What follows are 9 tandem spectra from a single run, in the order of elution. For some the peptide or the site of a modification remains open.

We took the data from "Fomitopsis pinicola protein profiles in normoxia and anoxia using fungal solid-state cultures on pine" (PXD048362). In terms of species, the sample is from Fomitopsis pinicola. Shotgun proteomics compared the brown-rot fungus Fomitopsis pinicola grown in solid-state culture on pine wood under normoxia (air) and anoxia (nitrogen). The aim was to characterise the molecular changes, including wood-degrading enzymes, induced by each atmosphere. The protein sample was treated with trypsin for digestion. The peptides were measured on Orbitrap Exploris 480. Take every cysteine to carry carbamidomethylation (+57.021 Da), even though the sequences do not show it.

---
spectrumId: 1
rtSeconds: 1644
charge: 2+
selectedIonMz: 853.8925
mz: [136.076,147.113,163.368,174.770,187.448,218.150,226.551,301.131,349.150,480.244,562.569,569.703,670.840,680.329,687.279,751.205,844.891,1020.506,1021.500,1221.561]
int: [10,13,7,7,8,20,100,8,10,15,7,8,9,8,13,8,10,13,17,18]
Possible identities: {"NAYHSNPENTVFDAK": 0.90}
What each peak is: Y immonium 136.076, y1 147.113, y2 218.150, b3 349.150, y4 480.244, b6 687.279, p-H2O++ 844.891, y9 1020.506, y11 1221.561

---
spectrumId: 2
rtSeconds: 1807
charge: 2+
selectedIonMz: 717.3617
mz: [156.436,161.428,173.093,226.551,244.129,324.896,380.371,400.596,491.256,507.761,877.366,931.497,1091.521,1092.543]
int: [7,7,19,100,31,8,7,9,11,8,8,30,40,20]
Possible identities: {"TAAVCGGNVLTSQR": 0.90}
What each peak is: b2 173.093, b3 244.129, y4 491.256, y9 931.497, y10 1091.521

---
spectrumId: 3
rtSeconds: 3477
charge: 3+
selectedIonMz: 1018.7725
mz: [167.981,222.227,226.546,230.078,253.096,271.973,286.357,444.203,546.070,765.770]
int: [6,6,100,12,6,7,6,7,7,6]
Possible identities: {"DNLTLWTSDM[Oxidation]QESDKPGEKEDEAAAEE": 0.60, "other": 0.40}
What each peak is: b2 230.078, b4 444.203

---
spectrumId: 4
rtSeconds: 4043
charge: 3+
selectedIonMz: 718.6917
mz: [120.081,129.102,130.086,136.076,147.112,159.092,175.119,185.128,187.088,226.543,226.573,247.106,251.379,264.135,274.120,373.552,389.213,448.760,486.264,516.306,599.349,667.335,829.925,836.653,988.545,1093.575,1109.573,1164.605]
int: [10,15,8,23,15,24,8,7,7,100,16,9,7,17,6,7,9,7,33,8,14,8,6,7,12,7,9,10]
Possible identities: {"QYWLDQGVAEDHILPGNAK": 0.90}
What each peak is: y1-H2O 129.102, y1-NH3 130.086, Y immonium 136.076, y1 147.112, W immonium 159.092, a2 264.135, b2-H2O 274.120, y4 389.213, y5 486.264, y6 599.349, y16-H2O++ 829.925, y10 1093.575, y11 1164.605

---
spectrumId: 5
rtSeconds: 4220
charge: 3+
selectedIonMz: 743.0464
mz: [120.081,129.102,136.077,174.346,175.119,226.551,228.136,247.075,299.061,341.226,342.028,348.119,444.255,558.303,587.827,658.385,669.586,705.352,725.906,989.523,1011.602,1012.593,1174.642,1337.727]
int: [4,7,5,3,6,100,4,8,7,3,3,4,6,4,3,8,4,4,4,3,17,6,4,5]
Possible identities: {"MDTMANILYYPQKPLATTR": 0.90}
What each peak is: Y immonium 136.077, y1 175.119, b2 247.075, b3 348.119, y10++ 587.827, y6 658.385, y12++ 725.906, y9 1011.602, y10 1174.642, y11 1337.727

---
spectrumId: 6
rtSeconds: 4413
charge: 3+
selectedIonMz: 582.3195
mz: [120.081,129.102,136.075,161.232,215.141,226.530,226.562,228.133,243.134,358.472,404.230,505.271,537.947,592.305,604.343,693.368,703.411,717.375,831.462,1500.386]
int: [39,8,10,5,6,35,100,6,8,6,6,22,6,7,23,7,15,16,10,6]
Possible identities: {"GTIEIVSDVQVVTAGTR": 0.90}
What each peak is: y4 404.230, y5 505.271, y6 604.343, y7 703.411, y8 831.462

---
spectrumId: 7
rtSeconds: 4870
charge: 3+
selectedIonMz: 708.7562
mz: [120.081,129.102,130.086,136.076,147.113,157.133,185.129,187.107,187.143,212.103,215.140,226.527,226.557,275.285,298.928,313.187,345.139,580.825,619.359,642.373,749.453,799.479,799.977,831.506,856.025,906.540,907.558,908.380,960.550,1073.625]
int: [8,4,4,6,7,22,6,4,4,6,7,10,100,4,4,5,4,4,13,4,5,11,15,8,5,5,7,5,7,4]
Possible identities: {"AIQTLTGALFQRPPLISAVK": 0.90}
What each peak is: F immonium 120.081, y1-H2O 129.102, y1-NH3 130.086, y1 147.113, a2 157.133, b2 185.129, b3 313.187, y15++ 799.479, y15++ isotope 799.977, y16++ 856.025, y17++ 906.540
Probable co-eluting peptide: DQTLELVPIYAR (2+, m/z 709.39): b3 345.139, y5 619.359, y7 831.506, y8 960.550

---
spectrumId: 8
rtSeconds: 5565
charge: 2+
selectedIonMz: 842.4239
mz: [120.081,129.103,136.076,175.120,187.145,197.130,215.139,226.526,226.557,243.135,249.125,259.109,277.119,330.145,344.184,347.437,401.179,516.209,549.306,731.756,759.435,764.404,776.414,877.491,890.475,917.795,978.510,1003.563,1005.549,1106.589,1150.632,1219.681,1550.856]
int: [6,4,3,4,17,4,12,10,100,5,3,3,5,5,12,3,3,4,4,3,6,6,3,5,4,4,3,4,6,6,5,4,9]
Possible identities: {"EFAADFLMGGVSAAVAK": 0.90}
What each peak is: F immonium 120.081, y1-H2O 129.103, a2 249.125, b2-H2O 259.109, b2 277.119, b3-H2O 330.145, b4-H2O 401.179, b5-H2O 516.209, y9 759.435, y10 890.475, y11 1003.563, y12 1150.632
Probable co-eluting peptide: TLELIDTTSPYALTGAIFAQDRK (3+, m/z 842.11): b2 215.139, b3 344.184, y6 764.404, y7 877.491, y9 1005.549, y10 1106.589, y11 1219.681

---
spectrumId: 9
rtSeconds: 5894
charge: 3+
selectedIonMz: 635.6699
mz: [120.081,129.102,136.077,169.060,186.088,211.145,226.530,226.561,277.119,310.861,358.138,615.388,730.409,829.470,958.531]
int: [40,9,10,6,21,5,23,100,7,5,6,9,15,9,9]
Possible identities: {"GQAELVTTFEVDANGLLK": 0.90}
What each peak is: F immonium 120.081, y1-H2O 129.102, b2-NH3 169.060, b2 186.088, int DANG 358.138, y6 615.388, y7 730.409, y8 829.470, y9 958.531